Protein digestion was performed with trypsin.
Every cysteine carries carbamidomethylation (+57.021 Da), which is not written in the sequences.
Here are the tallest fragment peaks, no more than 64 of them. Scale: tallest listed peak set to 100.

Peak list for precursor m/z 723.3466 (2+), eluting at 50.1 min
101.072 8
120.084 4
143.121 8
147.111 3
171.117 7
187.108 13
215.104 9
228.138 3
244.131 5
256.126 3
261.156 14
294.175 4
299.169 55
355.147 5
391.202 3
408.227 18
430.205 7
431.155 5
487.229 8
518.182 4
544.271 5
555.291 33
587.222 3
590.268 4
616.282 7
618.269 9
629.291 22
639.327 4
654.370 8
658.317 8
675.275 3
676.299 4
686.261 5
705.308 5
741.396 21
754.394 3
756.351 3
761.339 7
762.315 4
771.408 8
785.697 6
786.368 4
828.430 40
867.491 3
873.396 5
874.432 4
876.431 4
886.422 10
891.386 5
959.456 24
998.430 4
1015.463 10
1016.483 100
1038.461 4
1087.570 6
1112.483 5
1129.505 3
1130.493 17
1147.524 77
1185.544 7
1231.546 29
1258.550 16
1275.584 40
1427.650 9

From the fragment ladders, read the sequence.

In neutral form, the 2+ precursor at m/z 723.3466 has a mass of 1444.679 Da.

y series, read from the C-terminus, starting from water plus a proton (19.018):
y1 147.111: +128.093 = K
y2 261.156: +114.045 = N
y3 408.227: +147.071 = F
y4 555.291: +147.064 = F
y5 654.370: +99.079 = V
y6 741.396: +87.026 = S
y7 828.430: +87.034 = S
y8 959.456: +131.026 = M
y9 1016.483: +57.027 = G
y10 1147.524: +131.041 = M
y11 1275.584: +128.060 = Q
Intact peptide (MH+) less the final y ion: 170.10 = a gap (could be A + V, or G + L/I, in either order)

b series, read from the N-terminus, starting from a proton (1.007):
b2 171.117: +170.110 = a gap (could be A + V, or G + L/I, in either order)
b3 299.169: +128.052 = Q
b4 430.205: +131.036 = M
b5 487.229: +57.024 = G
b6 618.269: +131.040 = M
b7 705.308: +87.039 = S
b? 1038.461: +333.153 = a gap (could be F + W, in either order)
b? 1185.544: +147.083 = F
(MH+ - H2O) less the final b ion: 242.13 = a gap (could be E + L/I, or K + N, in either order)

These singly charged ions give only part of the sequence: [170.110 Da]QMGMSSVFFNK.

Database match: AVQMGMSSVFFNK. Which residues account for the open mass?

AV weighs 170.106, for the gap of 170.110.
Total: 1444.684 Da calculated, 1444.679 Da from the precursor.

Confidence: near certain, 99%
Interpreted peaks: 101.072 = immonium Q, 143.121 = a2, 147.111 = y1, 171.117 = b2, 187.108 = internal-SV, 228.138 = internal-VQ, 244.131 = y2-NH3, 261.156 = y2, 299.169 = b3, 391.202 = y3-NH3, 408.227 = y3, 430.205 = b4, 487.229 = b5, 555.291 = y4, 618.269 = b6, 629.291 = y11-H2O^2+, 654.370 = y5, 705.308 = b7, 741.396 = y6, 828.430 = y7, 873.396 = b9-H2O, 891.386 = b9, 959.456 = y8, 1016.483 = y9, 1038.461 = b10, 1129.505 = y10-H2O, 1130.493 = y10-NH3, 1147.524 = y10, 1185.544 = b11, 1258.550 = y11-NH3, 1275.584 = y11